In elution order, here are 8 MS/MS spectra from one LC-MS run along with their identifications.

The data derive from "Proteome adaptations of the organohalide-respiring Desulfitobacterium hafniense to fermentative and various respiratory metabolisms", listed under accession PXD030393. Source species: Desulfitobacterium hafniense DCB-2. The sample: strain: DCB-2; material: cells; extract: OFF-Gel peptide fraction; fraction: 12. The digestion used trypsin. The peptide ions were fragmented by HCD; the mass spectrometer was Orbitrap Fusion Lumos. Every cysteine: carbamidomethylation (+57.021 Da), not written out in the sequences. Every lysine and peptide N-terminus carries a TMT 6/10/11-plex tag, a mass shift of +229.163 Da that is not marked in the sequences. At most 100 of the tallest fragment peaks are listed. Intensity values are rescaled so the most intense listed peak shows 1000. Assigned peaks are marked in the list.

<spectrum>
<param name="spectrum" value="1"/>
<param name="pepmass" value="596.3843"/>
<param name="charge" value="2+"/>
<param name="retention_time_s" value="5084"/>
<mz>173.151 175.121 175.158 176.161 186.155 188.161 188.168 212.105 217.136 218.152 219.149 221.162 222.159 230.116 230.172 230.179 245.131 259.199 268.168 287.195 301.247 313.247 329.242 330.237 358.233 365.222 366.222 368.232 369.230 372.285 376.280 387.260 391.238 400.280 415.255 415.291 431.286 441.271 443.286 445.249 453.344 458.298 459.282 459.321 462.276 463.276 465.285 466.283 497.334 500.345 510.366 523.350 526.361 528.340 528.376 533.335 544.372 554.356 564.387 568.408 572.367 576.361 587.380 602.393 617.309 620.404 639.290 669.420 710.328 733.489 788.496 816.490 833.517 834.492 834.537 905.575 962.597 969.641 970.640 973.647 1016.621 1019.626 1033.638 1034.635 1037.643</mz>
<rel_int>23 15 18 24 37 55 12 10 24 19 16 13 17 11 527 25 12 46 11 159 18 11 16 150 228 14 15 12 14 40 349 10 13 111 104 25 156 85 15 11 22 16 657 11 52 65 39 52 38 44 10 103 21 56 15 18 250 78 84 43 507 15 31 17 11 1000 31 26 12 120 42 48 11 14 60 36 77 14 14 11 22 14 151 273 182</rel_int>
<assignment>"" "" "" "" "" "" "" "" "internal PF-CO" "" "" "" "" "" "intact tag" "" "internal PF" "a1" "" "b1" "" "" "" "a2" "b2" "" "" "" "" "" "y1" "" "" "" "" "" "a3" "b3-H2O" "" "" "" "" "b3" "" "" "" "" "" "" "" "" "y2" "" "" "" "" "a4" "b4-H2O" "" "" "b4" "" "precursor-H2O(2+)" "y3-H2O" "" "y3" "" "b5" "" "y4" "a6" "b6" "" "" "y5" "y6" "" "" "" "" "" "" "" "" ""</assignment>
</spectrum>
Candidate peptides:
* GATLPFK	99%
Calculated mass: 1190.7429 Da
Intensity explained: 68%
Backbone bonds with an ion: 6 of 6
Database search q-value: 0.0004
Protein: Glycosyl transferase family 2 (Dhaf_4180, B8FTU6)
Position in protein: 109-115
Residues whose order the peaks leave open: none

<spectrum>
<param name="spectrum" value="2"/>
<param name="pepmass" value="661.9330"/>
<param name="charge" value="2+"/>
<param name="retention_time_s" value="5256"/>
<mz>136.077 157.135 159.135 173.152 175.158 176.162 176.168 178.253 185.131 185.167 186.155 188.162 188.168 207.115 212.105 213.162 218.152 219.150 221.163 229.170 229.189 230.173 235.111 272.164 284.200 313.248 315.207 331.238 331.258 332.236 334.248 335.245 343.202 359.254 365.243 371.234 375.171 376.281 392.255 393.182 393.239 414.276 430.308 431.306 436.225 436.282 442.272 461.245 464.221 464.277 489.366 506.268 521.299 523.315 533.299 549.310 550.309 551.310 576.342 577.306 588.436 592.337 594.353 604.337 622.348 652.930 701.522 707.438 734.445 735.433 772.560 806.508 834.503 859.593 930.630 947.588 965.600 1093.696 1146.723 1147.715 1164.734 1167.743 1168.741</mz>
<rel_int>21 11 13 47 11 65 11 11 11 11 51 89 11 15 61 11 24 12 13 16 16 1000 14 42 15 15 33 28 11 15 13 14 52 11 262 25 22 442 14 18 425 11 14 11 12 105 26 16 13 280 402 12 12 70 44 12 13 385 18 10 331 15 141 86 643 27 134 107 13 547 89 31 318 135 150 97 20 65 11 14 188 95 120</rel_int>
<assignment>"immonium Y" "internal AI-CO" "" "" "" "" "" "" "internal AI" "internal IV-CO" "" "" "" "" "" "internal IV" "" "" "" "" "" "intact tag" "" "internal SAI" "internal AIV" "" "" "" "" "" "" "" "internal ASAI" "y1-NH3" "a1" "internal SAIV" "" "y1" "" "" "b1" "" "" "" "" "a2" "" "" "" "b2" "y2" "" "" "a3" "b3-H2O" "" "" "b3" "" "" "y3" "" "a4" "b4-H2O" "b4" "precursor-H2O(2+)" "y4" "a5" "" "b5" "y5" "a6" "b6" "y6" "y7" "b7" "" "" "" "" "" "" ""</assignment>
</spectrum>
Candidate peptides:
* YASAIVLK	99%
Calculated mass: 1321.8375 Da
Intensity explained: 82%
Backbone bonds with an ion: 7 of 7
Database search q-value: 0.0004
Protein: CO dehydrogenase/acetyl-CoA synthase delta subunit, TIM barrel (Dhaf_2796, B8FXA1)
Position in protein: 284-291
Residues whose order the peaks leave open: none

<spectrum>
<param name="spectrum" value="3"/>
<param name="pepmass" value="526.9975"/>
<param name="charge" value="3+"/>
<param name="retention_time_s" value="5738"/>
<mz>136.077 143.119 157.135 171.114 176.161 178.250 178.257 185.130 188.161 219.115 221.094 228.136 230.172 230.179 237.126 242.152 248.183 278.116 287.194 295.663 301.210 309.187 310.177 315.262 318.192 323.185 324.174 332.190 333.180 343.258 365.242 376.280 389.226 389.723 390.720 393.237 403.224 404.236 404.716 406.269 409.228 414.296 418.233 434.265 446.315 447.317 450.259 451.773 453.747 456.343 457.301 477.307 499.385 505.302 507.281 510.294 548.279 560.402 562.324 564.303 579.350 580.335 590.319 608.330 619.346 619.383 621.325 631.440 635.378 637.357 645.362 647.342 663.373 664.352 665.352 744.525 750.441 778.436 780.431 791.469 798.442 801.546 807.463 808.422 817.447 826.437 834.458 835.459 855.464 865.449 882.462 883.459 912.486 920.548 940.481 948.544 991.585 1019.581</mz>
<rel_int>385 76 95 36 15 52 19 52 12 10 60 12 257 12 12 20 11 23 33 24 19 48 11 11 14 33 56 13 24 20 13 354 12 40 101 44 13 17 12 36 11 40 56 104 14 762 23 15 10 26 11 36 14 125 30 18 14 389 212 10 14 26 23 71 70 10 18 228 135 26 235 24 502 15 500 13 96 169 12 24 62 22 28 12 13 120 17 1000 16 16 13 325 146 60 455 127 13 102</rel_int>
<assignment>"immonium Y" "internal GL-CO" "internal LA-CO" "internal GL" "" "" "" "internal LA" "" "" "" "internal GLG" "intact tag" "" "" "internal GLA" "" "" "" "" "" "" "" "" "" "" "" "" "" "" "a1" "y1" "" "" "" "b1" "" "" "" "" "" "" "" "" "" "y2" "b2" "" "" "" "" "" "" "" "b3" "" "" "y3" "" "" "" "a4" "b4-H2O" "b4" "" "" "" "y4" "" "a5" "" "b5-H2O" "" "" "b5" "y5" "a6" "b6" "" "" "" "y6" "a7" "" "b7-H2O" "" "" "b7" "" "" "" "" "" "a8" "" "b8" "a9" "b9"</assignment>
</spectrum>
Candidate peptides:
* YGGTGLGLALAK	99%
Calculated mass: 1577.9547 Da
Intensity explained: 58%
Backbone bonds with an ion: 11 of 11
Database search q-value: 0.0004
Protein: Circadian input-output histidine kinase CikA (Dhaf_1284, B8G222)
Position in protein: 508-519
Residues whose order the peaks leave open: none

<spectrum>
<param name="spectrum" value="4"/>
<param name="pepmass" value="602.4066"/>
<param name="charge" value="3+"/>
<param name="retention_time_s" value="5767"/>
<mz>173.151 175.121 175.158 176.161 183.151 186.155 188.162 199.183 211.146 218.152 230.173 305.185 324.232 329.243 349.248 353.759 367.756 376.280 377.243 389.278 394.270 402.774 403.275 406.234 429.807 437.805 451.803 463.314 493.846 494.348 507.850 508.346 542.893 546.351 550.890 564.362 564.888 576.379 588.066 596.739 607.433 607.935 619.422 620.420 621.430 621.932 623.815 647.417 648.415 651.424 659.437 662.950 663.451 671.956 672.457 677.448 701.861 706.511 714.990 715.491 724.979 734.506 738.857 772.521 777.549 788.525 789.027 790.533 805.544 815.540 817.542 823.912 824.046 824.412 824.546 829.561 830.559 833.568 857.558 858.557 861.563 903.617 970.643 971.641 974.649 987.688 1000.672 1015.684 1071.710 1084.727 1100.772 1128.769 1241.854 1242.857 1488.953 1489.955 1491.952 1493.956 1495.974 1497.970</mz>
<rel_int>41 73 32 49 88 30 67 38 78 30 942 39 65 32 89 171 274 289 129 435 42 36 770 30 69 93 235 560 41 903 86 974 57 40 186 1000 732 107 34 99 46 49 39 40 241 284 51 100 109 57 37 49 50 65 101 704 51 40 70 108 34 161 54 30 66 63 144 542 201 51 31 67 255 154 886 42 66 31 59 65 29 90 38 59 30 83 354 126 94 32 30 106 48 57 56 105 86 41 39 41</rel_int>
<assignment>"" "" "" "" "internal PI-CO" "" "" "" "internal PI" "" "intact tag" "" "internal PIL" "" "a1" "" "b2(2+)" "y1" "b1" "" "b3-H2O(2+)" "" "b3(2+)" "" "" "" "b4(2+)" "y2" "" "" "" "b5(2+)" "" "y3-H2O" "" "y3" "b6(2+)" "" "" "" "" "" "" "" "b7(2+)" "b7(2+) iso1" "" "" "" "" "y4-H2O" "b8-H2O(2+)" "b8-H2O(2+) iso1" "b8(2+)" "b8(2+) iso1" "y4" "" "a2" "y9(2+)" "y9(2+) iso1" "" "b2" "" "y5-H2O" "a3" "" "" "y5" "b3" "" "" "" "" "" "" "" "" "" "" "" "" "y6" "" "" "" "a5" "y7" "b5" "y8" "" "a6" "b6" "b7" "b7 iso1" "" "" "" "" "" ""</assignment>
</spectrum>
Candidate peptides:
* FKAPILLTSK	99%
Calculated mass: 1804.1795 Da
Intensity explained: 63%
Backbone bonds with an ion: 9 of 9
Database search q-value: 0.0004
Protein: Putative cell wall binding repeat 2-containing protein (Dhaf_4482, B8FWI5)
Position in protein: 177-186
Residues whose order the peaks leave open: none

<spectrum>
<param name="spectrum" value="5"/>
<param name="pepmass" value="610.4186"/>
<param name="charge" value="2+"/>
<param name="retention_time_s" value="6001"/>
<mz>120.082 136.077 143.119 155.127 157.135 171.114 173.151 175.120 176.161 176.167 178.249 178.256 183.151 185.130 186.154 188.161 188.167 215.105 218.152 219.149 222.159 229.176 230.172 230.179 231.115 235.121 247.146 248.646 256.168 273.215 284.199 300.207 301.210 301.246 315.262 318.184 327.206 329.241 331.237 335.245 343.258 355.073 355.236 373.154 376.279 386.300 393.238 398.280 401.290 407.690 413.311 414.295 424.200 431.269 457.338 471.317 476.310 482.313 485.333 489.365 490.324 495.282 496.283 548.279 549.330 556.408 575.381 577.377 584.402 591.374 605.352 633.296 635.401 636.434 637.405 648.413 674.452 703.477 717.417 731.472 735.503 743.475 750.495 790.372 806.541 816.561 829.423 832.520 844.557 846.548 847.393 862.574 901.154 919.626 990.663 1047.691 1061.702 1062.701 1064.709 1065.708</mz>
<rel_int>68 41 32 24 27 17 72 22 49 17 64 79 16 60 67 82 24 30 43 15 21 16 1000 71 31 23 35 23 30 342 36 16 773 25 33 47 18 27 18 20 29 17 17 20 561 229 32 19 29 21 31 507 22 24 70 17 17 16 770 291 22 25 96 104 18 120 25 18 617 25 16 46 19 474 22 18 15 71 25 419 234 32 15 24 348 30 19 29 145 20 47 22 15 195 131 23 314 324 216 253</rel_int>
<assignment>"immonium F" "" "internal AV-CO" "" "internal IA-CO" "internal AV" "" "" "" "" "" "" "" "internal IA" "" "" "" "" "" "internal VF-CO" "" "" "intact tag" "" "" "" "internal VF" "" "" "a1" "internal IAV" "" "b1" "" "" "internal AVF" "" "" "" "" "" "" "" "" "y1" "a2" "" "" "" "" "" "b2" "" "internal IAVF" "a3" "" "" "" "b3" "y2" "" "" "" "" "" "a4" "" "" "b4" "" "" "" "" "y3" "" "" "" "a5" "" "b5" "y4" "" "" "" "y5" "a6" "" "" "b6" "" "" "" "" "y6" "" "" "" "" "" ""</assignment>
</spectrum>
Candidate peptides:
* AIAVFIK	99%
Calculated mass: 1218.8106 Da
Intensity explained: 70%
Backbone bonds with an ion: 6 of 6
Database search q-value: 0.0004
Protein: Iron-containing alcohol dehydrogenase (Dhaf_0588, B8FV08)
Position in protein: 105-111
Residues whose order the peaks leave open: none

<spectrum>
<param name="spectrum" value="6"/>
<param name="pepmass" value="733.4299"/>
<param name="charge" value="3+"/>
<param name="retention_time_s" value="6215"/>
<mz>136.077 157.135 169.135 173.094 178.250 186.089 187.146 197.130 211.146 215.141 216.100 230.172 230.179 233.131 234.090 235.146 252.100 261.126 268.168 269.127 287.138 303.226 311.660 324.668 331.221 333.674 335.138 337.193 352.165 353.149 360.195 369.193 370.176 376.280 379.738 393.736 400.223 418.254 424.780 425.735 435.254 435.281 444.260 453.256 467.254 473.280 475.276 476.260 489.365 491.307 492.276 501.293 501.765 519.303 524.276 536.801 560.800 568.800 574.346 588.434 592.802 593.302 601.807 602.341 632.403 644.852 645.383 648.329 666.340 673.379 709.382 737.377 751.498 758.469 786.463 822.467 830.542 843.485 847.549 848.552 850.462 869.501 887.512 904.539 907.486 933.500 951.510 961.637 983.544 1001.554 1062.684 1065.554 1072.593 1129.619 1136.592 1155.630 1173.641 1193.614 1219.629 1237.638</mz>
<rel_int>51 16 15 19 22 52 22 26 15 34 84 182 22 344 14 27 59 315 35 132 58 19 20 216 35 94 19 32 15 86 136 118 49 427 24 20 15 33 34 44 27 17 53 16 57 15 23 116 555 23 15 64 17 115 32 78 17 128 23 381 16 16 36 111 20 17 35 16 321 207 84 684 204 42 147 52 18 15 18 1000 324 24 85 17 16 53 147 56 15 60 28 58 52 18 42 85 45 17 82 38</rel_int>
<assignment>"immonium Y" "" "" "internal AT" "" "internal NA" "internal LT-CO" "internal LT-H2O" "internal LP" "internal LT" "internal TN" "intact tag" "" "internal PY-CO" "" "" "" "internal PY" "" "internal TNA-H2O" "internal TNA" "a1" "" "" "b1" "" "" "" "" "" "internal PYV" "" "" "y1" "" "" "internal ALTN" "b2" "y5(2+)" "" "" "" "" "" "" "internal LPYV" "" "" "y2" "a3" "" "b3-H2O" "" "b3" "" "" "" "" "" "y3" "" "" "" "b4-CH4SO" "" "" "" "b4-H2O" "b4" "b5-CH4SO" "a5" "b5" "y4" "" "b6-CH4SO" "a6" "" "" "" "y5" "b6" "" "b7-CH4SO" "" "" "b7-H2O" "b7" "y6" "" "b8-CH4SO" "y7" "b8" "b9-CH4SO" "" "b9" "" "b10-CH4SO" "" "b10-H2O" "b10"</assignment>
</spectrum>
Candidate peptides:
* TSTM[Oxidation]ALTNATLPYVLK	99%
Calculated mass: 2197.2434 Da
Intensity explained: 78%
Backbone bonds with an ion: 15 of 15
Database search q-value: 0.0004
Protein: Alanine dehydrogenase (Dhaf_2068, B8FRW7)
Position in protein: 309-324
Residues whose order the peaks leave open: none

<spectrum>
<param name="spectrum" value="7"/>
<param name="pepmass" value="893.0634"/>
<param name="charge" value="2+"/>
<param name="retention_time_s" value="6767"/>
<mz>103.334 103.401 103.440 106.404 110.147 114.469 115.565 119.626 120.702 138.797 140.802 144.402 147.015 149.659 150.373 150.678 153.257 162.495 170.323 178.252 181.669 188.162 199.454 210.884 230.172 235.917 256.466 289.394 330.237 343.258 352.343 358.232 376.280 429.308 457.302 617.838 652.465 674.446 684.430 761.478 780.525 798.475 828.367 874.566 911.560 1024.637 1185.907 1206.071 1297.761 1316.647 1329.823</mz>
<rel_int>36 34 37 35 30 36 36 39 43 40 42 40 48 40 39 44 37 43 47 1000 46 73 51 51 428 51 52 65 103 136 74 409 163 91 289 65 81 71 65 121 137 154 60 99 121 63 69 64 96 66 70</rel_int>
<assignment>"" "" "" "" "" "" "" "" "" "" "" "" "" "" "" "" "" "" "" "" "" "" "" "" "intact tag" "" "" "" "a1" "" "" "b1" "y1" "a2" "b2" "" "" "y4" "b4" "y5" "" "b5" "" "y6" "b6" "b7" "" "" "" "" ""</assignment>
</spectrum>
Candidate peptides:
* QVLNNLLSNALK	99%
Calculated mass: 1784.0926 Da
Intensity explained: 42%
Backbone bonds with an ion: 8 of 11
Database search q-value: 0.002
Protein: Circadian input-output histidine kinase CikA (Dhaf_4541, B8FWP4)
Position in protein: 518-529
Residues whose order the peaks leave open: L3-N4, N9-L11

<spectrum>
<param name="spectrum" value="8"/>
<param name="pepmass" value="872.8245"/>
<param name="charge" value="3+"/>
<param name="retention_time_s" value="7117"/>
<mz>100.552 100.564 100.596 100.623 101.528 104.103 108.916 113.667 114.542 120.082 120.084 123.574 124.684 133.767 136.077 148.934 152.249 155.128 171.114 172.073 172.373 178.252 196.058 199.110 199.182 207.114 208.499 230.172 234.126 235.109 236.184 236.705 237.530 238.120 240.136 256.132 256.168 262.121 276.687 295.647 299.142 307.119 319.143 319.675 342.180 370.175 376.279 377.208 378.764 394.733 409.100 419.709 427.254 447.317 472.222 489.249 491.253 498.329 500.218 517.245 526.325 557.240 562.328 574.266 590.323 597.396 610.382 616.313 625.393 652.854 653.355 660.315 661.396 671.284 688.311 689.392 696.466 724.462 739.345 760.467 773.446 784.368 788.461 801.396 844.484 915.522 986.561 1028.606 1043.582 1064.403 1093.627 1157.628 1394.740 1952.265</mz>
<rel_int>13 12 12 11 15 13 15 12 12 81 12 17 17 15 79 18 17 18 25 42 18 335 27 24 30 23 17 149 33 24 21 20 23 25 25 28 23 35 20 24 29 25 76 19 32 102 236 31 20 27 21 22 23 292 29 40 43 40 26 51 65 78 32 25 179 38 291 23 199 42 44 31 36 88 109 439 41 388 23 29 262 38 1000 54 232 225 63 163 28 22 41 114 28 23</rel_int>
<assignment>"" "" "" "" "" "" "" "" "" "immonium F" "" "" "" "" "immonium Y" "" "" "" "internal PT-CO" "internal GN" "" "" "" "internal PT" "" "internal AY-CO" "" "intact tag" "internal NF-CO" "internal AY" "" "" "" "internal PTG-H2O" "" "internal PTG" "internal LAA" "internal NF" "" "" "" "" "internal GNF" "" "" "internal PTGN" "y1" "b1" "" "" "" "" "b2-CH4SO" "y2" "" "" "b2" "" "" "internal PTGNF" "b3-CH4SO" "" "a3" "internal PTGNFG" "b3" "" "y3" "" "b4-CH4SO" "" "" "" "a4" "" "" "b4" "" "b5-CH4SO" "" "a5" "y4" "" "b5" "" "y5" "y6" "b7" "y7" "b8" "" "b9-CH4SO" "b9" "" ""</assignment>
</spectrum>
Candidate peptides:
* M[Oxidation]NVVVPTGNFGNILAAYYAK	99%
Calculated mass: 2615.4187 Da
Intensity explained: 74%
Backbone bonds with an ion: 15 of 19
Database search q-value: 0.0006
Protein: Threonine synthase (Dhaf_3053, B8G015)
Position in protein: 256-275
Residues whose order the peaks leave open: P6-T7, F10-I13